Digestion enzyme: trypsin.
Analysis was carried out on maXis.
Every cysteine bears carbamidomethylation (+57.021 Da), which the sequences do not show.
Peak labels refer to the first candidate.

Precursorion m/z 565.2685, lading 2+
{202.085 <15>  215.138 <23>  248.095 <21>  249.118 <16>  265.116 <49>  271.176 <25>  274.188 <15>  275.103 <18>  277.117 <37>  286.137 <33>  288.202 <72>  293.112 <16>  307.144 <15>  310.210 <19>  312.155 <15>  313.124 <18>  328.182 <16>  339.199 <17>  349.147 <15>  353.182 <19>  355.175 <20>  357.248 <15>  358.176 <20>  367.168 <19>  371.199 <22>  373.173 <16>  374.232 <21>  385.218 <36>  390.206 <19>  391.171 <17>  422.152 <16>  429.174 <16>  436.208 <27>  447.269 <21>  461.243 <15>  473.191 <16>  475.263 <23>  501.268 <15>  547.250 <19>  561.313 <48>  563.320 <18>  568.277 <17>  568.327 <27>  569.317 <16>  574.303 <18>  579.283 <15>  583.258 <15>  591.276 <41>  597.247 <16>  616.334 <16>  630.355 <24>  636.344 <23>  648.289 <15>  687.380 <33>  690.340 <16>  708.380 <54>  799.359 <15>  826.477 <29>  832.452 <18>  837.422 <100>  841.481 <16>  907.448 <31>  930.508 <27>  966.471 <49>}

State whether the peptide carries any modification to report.
None.

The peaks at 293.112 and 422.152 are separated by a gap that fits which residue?
Gap 129.040: glutamate (E), residue mass 129.043.

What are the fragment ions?
ion	m/z
y_2	274.188
y_4	561.313
y_5	708.380
y_6	837.422
y_7	966.471
b_2	293.112
b_3	422.152
b_2-H2O	275.103
a_2	265.116

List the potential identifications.
YEEFWTVR - 0.99